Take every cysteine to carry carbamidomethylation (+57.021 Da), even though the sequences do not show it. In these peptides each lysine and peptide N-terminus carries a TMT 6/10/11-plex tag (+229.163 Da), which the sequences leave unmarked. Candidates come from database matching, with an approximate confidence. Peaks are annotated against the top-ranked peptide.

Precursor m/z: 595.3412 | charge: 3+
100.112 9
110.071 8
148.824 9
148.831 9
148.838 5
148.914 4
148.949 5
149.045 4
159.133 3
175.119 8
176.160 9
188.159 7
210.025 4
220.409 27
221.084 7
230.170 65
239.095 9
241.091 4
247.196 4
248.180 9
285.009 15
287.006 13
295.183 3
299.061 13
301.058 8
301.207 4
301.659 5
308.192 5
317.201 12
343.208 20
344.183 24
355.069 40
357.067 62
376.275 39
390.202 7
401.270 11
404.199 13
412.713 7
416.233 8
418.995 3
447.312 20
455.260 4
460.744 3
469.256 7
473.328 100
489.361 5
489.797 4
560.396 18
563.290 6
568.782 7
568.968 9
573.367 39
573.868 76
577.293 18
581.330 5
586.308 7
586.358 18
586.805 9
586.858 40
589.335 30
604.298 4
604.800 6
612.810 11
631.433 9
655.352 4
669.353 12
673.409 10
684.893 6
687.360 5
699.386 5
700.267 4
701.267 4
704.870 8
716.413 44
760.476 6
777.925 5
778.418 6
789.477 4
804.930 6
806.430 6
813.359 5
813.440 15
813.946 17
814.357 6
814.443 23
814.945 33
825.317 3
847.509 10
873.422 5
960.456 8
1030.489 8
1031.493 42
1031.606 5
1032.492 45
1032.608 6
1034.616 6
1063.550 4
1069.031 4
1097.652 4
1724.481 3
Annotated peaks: 230.170 [tag ion], 376.275 [y1], 589.335 [precursor-H2O 3+], 344.183 [b4 2+], 447.312 [y2], 560.396 [y3], 577.293 [b8 2+], 404.199 [b5-NH3 2+], 669.353 [b10 2+], 612.810 [b9 2+], 847.509 [y6], 631.433 [y4], 416.233 [b2], 110.071 [imm. H], 704.870 [b11 2+], 568.782 [b8-NH3 2+], 412.713 [b5 2+], 469.256 [b6 2+], 684.893 [y10 2+], 604.800 [b9-NH3 2+ iso1], 760.476 [y5], 687.360 [b4], 604.298 [b9-NH3 2+], 1097.652 [y8], 301.207 [b1], 460.744 [b6-NH3 2+]
Possible identities:
- ADRDHLSEALAK [99%]
Modified residues: only the fixed ones
Formula: C71[13C]8H132N20[15N]2O24
Mass error: +1.3 ppm
Matched intensity: 26%
Cleavages seen: 10 of 11
Protein match: Elongation factor G (fusA, A0A6P1ZH09)
Observed mass: 1783.002 Da
Order not shown by the fragments: R3-D4

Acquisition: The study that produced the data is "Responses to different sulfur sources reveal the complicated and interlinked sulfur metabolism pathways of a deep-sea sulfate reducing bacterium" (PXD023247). This one is from Oceanidesulfovibrio marinus. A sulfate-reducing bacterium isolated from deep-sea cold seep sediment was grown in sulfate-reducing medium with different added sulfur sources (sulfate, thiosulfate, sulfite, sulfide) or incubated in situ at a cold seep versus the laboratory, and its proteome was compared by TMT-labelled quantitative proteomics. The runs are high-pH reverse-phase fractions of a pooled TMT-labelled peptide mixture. The sample: run type: fraction series; strain: CS1; material: cells. The protease here was trypsin. Measured on Q Exactive Plus (HCD).